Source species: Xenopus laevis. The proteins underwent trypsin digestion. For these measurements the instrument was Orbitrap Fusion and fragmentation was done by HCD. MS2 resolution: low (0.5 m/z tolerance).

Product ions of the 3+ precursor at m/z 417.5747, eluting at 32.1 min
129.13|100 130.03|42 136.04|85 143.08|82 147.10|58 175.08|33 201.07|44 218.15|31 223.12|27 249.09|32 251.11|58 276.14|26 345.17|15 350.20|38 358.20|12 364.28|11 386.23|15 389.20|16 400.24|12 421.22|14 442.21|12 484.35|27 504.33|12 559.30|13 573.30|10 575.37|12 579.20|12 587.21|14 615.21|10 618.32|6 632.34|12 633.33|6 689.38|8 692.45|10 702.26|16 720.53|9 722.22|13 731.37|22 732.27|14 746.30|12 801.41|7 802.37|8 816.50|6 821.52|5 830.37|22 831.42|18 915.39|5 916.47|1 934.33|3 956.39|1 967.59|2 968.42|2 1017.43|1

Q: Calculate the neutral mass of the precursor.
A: That works out to 1249.702 Da: (m/z − 1.00728) × 3.

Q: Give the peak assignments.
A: 129.13 y1-H2O; 143.08 a2; 147.10 y1; 276.14 y2; 389.20 y3; 421.22 b4; 484.35 y8++; 504.33 y4; 632.34 y5; 633.33 y5 iso1; 731.37 y6; 732.27 y6 iso1; 830.37 y7; 967.59 y8

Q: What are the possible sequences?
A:
- AVLHVVQDLEK (secure)

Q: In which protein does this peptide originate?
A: Glomulin, FKBP associated protein L homeolog (glmn.L, Q6PCE9), residues 362 to 372; number of other genes with the same peptide: 1.